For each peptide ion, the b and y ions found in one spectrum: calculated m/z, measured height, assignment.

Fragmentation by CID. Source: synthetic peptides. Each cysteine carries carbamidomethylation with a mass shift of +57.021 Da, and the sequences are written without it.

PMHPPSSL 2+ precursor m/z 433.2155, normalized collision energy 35
132.102/6 (y1)
219.134/13 (y2)
229.101/4 (b2)
306.166/2 (y3)
324.152/7 (b6^2+)
366.159/55 (b3)
367.668/32 (b7^2+)
384.689/1 (y7^2+)
403.219/13 (y4)
463.212/5 (b4)
500.271/100 (y5)
560.265/3 (b5)
637.330/7 (y6)
647.297/15 (b6)
734.329/23 (b7)
768.371/5 (y7)

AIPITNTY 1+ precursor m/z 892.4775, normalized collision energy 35
395.265/2 (b4)
496.313/3 (b5)
498.219/4 (y4)
610.356/5 (b6)
708.356/100 (y6)
711.404/11 (b7)

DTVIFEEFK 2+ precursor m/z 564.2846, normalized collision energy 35
217.082/11 (b2)
276.637/2 (y4^2+)
294.181/6 (y2)
316.150/23 (b3)
406.713/4 (y6^2+)
423.224/9 (y3)
429.234/39 (b4)
456.247/13 (y7^2+)
506.771/3 (y8^2+)
552.266/31 (y4)
576.303/6 (b5)
699.335/94 (y5)
705.345/10 (b6)
812.419/100 (y6)
834.388/5 (b7)
911.487/40 (y7)
981.456/11 (b8)

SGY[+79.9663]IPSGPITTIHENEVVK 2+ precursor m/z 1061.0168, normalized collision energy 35
345.250/2 (y3)
388.090/17 (b3)
474.292/3 (y4)
501.174/11 (b4)
534.788/1 (y9^2+)
585.312/4 (y10^2+)
588.335/3 (y5)
598.227/3 (b5)
685.259/4 (b6)
690.380/4 (y12^2+)
702.832/1 (b13^2+)
717.378/8 (y6)
718.891/6 (y13^2+)
742.281/5 (b7)
762.407/4 (y14^2+)
767.353/6 (b14^2+)
810.933/100 (y15^2+)
824.374/2 (b15^2+)
839.333/3 (b8)
854.437/19 (y7)
867.475/18 (y16^2+)
888.896/25 (b16^2+)
938.430/9 (b17^2+)
952.418/7 (b9)
967.521/15 (y8)
987.964/20 (b18^2+)
988.990/7 (y17^2+)
1017.501/6 (y18^2+)
1053.465/4 (b10)
1068.568/5 (y9)
1154.513/3 (b11)
1169.616/16 (y10)
1267.597/16 (b12)
1282.700/1 (y11)
1379.753/13 (y12)
1404.656/4 (b13)
1436.774/16 (y13)
1523.806/4 (y14)
1533.698/5 (b14)
1620.859/23 (y15)
1776.784/3 (b16)
1875.852/3 (b17)
1974.921/2 (b18)

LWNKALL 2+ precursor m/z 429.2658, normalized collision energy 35
132.102/9 (y1)
245.186/7 (y2)
271.658/18 (b4^2+)
300.171/46 (b2)
316.223/5 (y3)
363.719/16 (b6^2+)
372.724/6 (y6^2+)
414.214/10 (b3)
444.318/6 (y4)
542.309/6 (b4)
558.361/100 (y5)
613.346/9 (b5)
726.430/40 (b6)
744.440/12 (y6)